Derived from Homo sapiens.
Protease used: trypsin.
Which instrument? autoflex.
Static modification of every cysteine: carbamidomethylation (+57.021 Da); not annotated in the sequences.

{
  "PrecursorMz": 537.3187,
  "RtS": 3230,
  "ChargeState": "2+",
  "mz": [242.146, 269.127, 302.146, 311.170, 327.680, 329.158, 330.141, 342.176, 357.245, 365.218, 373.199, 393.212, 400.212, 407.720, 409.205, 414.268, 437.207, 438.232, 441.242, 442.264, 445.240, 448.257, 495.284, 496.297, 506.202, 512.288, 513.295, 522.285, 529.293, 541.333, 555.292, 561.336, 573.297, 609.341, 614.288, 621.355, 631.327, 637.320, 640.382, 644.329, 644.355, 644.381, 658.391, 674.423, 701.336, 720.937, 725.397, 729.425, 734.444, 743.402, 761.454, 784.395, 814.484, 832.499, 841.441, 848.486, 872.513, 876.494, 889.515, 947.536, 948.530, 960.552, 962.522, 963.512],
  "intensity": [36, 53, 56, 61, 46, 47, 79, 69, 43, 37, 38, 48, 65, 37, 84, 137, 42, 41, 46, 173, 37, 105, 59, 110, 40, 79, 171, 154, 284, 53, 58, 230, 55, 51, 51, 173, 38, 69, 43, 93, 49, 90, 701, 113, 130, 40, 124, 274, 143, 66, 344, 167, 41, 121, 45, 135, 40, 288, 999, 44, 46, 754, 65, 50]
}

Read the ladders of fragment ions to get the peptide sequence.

Neutral precursor mass: 1072.623 Da, from m/z 537.3187 at charge 2+.

With water plus a proton (19.018) as the starting point, the y ladder from the C-terminus reads:
y? 448.257: +429.239 = residues left unassigned
y? 561.336: +113.079 = L/I
y? 674.423: +113.087 = L/I
y? 761.454: +87.031 = S
y? 832.499: +71.045 = A
y? 889.515: +57.016 = G
y? 960.552: +71.037 = A
Final y -> MH+: 113.08 = L/I

b ladder from the N-terminus, baseline proton = 1.007:
b? 242.146: +241.139 = a gap that fits L/I + Q (order open)
b? 400.212: +158.066 = a gap that fits A + S, or G + T (order open)
b? 513.295: +113.083 = L/I

That gives LAGASLL[429.239]; these steps do not settle the rest. Mass does not tell L from I, so L stands for either.

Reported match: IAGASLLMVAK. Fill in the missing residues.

429.239 Da is MVAK, whose residues add up to 429.241.
Calculated mass 1072.631 Da; observed 1072.623 Da.

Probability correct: 0.99
Peak identities:
  242.146 b3
  400.212 b5
  448.257 y4
  495.284 b6-H2O
  513.295 b6
  561.336 y5
  674.423 y6
  761.454 y7
  814.484 y8-H2O
  832.499 y8
  889.515 y9
  960.552 y10